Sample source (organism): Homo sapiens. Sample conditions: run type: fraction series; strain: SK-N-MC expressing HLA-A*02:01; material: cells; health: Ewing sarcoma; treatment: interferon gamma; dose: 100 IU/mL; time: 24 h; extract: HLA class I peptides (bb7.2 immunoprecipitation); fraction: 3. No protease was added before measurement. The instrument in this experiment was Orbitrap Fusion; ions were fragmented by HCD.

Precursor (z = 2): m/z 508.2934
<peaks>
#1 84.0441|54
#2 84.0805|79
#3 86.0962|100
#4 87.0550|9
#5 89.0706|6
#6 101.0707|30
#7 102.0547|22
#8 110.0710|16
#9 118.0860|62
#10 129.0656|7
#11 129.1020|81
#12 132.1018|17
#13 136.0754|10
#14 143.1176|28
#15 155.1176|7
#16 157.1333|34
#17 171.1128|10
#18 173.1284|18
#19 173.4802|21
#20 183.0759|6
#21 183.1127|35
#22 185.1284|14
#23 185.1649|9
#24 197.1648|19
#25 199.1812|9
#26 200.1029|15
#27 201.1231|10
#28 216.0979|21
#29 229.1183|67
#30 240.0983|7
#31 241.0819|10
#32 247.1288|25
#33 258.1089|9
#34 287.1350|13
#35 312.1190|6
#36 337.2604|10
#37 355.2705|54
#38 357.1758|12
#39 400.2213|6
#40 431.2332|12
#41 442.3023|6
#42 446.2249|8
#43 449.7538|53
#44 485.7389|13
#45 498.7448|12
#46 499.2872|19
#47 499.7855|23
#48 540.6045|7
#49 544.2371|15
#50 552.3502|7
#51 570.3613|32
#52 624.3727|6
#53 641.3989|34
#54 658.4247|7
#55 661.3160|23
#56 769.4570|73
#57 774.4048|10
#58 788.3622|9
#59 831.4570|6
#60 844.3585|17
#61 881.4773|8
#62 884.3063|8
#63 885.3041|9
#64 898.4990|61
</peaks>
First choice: KLISQAQEV (0.99)
Modified residues: none
Elemental formula: C44H78N12O15
Theoretical neutral mass: 1014.5710 Da
Precursor error: +1.3 ppm
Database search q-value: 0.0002
From protein: Kinesin-like protein KIFC3 (KIFC3, Q9BVG8)
Protein positions: 112-120
Neutral mass: 1014.572 Da
Peak annotations: immonium L/I at 86.0962 | immonium K-NH3 at 84.0805 | b7 at 769.4570 | y2-H2O at 229.1183 | y1 at 118.0860 | b8 at 898.4990 | immonium E-H2O at 84.0441 | b3 at 355.2705 | b8^2 at 449.7538 | internal-IS-H2O at 183.1127 | b6 at 641.3989 | b5 at 570.3613 | immonium Q at 101.0707 | y2 at 247.1288 | y6 at 661.3160 | parent-H2O^2 isotope at 499.7855 | immonium E at 102.0547 | internal-SQ at 216.0979 | parent-H2O^2 at 499.2872 | internal-IS-CO at 173.1284 | internal-QA at 200.1029 | internal-SQA at 287.1350 | y3-H2O at 357.1758 | b3-H2O at 337.2604 | internal-IS at 201.1231 | y7 at 774.4048 | internal-QE at 258.1089 | b8-NH3 at 881.4773 | y4 at 446.2249 | b5-H2O at 552.3502 | internal-QE-H2O at 240.0983 | b4 at 442.3023 | b6-NH3 at 624.3727 | internal-ISQA at 400.2213